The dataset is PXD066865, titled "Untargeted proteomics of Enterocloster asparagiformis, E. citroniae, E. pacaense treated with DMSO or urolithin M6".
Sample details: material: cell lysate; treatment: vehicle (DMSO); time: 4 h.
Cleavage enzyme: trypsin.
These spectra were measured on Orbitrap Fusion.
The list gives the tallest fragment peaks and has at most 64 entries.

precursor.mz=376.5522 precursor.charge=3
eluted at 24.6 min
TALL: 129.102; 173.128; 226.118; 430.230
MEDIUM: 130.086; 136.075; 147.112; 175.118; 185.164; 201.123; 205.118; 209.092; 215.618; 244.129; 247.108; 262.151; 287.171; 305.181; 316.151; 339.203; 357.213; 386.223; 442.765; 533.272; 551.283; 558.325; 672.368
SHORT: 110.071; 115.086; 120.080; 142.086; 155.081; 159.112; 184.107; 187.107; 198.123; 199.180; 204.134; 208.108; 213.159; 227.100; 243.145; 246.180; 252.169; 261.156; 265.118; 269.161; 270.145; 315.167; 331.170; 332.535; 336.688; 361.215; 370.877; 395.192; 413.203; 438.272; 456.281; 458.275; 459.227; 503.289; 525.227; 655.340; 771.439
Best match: unknown